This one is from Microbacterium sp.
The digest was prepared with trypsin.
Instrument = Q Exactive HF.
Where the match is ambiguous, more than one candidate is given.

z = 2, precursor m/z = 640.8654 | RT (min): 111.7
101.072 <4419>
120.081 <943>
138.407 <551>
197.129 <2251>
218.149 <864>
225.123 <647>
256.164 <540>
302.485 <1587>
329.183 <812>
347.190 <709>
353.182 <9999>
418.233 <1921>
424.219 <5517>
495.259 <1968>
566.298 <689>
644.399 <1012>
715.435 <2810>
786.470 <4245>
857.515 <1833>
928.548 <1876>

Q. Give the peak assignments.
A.
| m/z | ion |
|---|---|
| 218.149 | y2 +AK |
| 347.190 | y3 +E |
| 418.233 | y4 +A |
| 644.399 | y6 +LL |
| 715.435 | y7 +A |
| 786.470 | y8 +A |
| 857.515 | y9 +A |
| 928.548 | y10 +A |
| 225.123 | b2 +[Gln->pyro-Glu]-QI |
| 353.182 | b3 +Q |
| 424.219 | b4 +A |
| 495.259 | b5 +A |
| 566.298 | b6 +A |
| 329.183 | y3-18 |
| 197.129 | a2 |
| 256.164 | internal-AAL |
| 101.072 | imm(Q) |

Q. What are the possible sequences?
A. [Gln->pyro-Glu]-QIQAAAALLAEAK (confident)

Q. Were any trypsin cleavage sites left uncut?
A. Missed sites: 0.

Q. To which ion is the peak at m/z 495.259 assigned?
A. The identity of the m/z 495.259 peak is b5: the first 5 residues (QIQAA), charge 1+.